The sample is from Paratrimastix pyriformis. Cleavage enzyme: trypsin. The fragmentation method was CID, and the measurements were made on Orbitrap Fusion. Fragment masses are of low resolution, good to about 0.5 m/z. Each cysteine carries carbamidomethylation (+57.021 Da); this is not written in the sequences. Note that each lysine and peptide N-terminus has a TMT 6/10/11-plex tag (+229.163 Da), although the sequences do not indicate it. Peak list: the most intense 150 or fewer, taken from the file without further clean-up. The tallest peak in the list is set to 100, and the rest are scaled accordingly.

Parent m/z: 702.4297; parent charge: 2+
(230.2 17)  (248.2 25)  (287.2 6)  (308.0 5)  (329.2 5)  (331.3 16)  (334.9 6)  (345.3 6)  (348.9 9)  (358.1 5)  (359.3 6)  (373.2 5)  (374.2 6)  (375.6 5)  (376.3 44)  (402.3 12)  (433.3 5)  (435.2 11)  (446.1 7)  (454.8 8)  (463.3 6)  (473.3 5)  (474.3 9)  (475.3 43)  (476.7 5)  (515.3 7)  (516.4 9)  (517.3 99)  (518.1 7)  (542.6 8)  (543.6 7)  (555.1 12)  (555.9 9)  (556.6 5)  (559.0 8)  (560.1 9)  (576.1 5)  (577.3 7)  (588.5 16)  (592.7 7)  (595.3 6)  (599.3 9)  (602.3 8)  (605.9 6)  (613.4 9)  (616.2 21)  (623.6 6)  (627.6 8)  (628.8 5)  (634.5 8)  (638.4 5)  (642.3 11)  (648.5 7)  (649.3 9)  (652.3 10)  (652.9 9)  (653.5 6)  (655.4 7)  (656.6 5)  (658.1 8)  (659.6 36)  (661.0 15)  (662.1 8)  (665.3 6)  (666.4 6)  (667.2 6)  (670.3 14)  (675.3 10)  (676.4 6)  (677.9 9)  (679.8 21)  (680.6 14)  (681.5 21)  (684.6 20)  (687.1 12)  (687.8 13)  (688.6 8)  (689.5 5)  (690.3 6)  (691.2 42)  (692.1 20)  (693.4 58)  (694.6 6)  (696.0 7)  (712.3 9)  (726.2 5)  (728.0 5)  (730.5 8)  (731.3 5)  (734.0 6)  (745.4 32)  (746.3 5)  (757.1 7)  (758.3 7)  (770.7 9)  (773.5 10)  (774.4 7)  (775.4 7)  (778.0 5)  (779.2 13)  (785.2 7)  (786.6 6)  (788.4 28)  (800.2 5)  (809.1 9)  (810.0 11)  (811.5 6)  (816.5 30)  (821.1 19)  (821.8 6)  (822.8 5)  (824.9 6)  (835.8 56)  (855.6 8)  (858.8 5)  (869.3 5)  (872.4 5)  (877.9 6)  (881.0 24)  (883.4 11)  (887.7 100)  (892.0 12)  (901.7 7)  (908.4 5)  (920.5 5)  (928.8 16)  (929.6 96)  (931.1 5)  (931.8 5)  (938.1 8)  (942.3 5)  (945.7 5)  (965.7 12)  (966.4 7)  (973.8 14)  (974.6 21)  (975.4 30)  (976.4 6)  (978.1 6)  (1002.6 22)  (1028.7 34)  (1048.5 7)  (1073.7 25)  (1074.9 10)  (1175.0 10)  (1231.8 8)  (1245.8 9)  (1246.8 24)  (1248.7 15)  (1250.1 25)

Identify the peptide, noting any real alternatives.
TADVEAIVK (very high)

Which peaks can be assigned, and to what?
331.3,b1
359.3,y1-NH3
374.2,a2
376.3,y1
402.3,b2
475.3,y2
517.3,b3
518.1,b3 iso1
588.5,y3
659.6,y4
693.4,parent-H2O²⁺
745.4,b5
746.3,b5 iso1
788.4,y5 or a6
816.5,b6
887.7,y6
929.6,b7
1002.6,y7
1028.7,b8
1073.7,y8
1074.9,y8 iso1

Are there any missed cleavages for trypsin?
Missed sites: 0.